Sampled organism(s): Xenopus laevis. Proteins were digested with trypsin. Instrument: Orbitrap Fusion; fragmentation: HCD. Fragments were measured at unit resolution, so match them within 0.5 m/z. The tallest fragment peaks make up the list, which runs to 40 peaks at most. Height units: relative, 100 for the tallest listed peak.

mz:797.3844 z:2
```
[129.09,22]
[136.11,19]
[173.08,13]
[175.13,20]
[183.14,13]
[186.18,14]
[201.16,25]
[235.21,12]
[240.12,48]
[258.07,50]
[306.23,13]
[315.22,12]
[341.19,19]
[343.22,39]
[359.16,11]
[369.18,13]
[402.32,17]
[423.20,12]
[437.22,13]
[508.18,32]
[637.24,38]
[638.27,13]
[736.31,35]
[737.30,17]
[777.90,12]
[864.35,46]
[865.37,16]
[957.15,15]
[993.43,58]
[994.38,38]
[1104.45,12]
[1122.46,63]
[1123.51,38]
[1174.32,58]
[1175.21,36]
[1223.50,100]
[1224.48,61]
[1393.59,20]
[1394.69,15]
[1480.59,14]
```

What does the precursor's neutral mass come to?
Using (m/z − 1.00728) × 2, the mass is 1592.754 Da.

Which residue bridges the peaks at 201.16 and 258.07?
With a residue mass of 57.02, glycine (G) matches the gap of 56.91.

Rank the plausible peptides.
ISGLTEEQVEAMMR (prob. 0.99)

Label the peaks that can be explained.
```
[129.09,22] [?]
[136.11,19] [?]
[173.08,13] [a2]
[175.13,20] [y1]
[183.14,13] [b2-18]
[186.18,14] [?]
[201.16,25] [b2]
[235.21,12] [?]
[240.12,48] [b3-18]
[258.07,50] [b3]
[306.23,13] [y2]
[315.22,12] [?]
[341.19,19] [?]
[343.22,39] [a4]
[359.16,11] [?]
[369.18,13] [?]
[402.32,17] [?]
[423.20,12] [?]
[437.22,13] [y3]
[508.18,32] [y4]
[637.24,38] [y5]
[638.27,13] [y5 M+1]
[736.31,35] [y6]
[737.30,17] [y6 M+1]
[777.90,12] [?]
[864.35,46] [y7]
[865.37,16] [y7 M+1]
[957.15,15] [?]
[993.43,58] [y8]
[994.38,38] [y8 M+1]
[1104.45,12] [y9-18]
[1122.46,63] [y9]
[1123.51,38] [y9 M+1]
[1174.32,58] [?]
[1175.21,36] [?]
[1223.50,100] [y10]
[1224.48,61] [y10 M+1]
[1393.59,20] [y12]
[1394.69,15] [y12 M+1]
[1480.59,14] [y13]
```